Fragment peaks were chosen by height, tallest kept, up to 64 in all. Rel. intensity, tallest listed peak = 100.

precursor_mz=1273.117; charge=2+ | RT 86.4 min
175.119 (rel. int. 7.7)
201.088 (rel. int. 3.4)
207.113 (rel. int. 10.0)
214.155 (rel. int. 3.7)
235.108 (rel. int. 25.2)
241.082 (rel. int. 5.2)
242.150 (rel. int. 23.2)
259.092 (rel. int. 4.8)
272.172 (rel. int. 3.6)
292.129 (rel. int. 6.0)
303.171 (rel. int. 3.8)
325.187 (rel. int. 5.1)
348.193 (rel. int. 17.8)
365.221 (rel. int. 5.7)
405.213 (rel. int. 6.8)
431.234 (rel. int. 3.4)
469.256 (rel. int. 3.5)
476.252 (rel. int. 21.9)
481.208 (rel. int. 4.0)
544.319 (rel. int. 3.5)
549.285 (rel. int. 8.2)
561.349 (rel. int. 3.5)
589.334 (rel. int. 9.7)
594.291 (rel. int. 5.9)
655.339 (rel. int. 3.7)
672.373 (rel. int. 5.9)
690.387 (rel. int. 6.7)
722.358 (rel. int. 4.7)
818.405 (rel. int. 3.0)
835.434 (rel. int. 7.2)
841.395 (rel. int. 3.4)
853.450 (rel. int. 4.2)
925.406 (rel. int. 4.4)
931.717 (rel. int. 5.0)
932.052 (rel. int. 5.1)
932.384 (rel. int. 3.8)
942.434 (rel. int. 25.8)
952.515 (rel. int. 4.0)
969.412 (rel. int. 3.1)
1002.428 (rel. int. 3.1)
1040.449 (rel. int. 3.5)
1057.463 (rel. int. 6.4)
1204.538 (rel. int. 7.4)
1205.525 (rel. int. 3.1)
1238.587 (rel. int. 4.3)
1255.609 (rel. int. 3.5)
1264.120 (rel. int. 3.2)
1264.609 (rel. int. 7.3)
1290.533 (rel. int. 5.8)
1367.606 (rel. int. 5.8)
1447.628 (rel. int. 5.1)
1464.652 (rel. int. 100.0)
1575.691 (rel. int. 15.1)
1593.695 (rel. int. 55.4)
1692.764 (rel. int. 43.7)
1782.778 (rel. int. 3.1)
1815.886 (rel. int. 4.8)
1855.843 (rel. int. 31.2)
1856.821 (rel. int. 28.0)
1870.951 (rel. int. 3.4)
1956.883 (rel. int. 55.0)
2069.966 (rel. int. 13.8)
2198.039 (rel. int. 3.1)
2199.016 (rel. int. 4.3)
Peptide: AYIQITYVEPYFDTYEMKDR
Certainty: fairly high
Lower-ranked matches: none found
Mods: none
Elemental formula: C118H169N25O36S
Theoretical neutral mass: 2544.1883 Da
Intensity explained: 78%
Backbone bonds with an ion: 15 of 19
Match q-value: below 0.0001
Neutral mass: 2544.219 Da
Order taken from the database: A1-Y2, Y15-E16, M17-D19
What each peak is: y1 175.12, a2 207.11, internal IQ-28 214.16, b2 235.11, internal IQ 242.15, b3 348.19, internal YIQ 405.21, b4 476.25, y4 549.29, b5 589.33, b6-18 672.37, b6 690.39, b7-18 835.43, y6 841.40, b7 853.45, y7-17 925.41, y7 942.43, b8 952.52, y8-17 1040.45, y8 1057.46, y9 1204.54, precursor-18^2 1264.12, precursor-17^2 1264.61, y10 1367.61, y11-17 1447.63, y11 1464.65, y12-18 1575.69, y12 1593.70, y13 1692.76, y14 1855.84, y15 1956.88, y16 2069.97, y17 2198.04

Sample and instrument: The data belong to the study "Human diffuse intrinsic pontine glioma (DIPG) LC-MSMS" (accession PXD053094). Material from Homo sapiens was analysed. The sample: material: anti-Flag immunoprecipitate from whole-cell lysate; extract: Flag affinity pull-down, SDS-PAGE gel bands. Peptides were generated by digestion with trypsin. Fragmentation: HCD; instrument: Q Exactive HF.